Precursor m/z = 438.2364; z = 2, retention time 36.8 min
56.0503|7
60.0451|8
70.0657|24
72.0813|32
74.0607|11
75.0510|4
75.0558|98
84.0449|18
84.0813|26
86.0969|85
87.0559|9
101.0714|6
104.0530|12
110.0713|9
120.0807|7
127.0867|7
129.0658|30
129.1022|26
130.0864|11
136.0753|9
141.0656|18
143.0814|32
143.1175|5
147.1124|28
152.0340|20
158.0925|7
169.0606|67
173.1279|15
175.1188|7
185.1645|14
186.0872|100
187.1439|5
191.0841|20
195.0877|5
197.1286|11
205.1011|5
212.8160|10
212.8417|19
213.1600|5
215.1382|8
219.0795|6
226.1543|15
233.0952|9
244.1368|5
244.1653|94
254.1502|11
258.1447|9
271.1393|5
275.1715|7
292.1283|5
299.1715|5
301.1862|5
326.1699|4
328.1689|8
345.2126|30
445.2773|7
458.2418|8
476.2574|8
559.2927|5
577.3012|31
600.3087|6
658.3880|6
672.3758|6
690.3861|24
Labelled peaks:
y1: 147.1124
y2: 244.1653
y3: 345.2126
y4: 476.2574
y5: 577.3012
y6: 690.3861
b2: 186.0872
b3: 299.1715
y1-H2O: 129.1022
y1-NH3: 130.0864
y2-H2O: 226.1543
y4-H2O: 458.2418
y5-H2O: 559.2927
y6-H2O: 672.3758
b2-NH3: 169.0606
a2: 158.0925
int. LT-CO: 187.1439
int. LT-H2O: 197.1286
int. TM-CO: 205.1011
int. LT: 215.1382
int. TM: 233.0952
imm P: 70.0657
imm T: 74.0607
imm Q-NH3: 84.0449
imm K-NH3: 84.0813
imm L/I: 86.0969
imm Q: 101.0714
imm M: 104.0530
Shortlist:
#1 GQLTMTPK	99%
Modified residues: none; Molecular formula: C37H66N10O12S; Theoretical neutral mass: 874.4582 Da; Backbone bonds with an ion: 6 of 7; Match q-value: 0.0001; Observed mass: 874.458 Da; Stretches of unproven order: G1-Q2

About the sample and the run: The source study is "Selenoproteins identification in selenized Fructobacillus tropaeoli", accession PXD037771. Sampled organism(s): Fructobacillus tropaeoli. Cleavage enzyme: trypsin. The instrument in this experiment was Q Exactive HF; ions were fragmented by HCD.